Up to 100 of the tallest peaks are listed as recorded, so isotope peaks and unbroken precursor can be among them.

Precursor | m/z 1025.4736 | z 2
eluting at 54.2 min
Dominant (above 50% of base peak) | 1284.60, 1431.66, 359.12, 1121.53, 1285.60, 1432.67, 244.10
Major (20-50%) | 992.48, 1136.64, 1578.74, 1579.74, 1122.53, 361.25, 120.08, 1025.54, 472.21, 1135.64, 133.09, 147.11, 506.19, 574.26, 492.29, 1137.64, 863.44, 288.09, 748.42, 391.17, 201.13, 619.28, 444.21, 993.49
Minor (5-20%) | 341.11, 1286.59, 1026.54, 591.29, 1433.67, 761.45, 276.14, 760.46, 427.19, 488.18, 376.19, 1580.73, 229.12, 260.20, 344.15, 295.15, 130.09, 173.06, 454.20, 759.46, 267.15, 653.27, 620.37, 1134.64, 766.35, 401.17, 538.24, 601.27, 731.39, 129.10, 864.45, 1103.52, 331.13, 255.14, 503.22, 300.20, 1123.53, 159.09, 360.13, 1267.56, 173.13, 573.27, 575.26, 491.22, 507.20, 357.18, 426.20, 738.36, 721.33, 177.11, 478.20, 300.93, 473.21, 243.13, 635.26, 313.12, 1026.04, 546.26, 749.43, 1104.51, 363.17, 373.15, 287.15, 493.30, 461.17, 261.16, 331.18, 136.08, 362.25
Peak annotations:
147.11  y1
260.20  y2
361.25  y3
492.29  y4
863.44  y7
992.48  y8
1121.53  y9
1284.60  y10
1431.66  y11
1578.74  y12
229.12  b2
344.15  b3
401.17  b4
472.21  b5
619.28  b6
766.35  b7
129.10  y1-H2O
130.09  y1-NH3
731.39  y6-NH3
1103.52  y9-H2O
1267.56  y10-NH3
454.20  b5-H2O
601.27  b6-H2O
201.13  a2
444.21  a5
591.29  a6
738.36  a7
173.06  internal DG
244.10  internal DQ
267.15  internal FF-CO
276.14  internal GAF
288.09  internal DDG
295.15  internal FF
359.12  internal DDGA
391.17  internal DGAF
120.08  Imm-F
136.08  Imm-Y
360.13  internal DDGA+i
362.25  y3+i
473.21  b5+i
493.30  y4+i
864.45  y7+i
993.49  y8+i
1104.51  y9-H2O+i
1122.53  y9+i
1123.53  y9+2i
1285.60  y10+i
1286.59  y10+2i
1432.67  y11+i
1433.67  y11+2i
1579.74  y12+i
1580.73  y12+2i
Candidate sequences:
1) LDDGAFFYEEDQQMTIK, probability 99%
Mods: none; Intensity explained: 68%; Backbone bonds with an ion: 13 of 16; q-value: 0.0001; From protein: Glycine--tRNA ligase beta subunit (glyS, A0AAW8RCC2); Position in protein: 323-339; Species: Carnobacterium divergens

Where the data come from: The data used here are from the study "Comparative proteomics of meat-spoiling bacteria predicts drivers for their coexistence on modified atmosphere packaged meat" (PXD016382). Proteins were proteolysed with trypsin. Instrument: Q Exactive HF-X; fragmentation: HCD.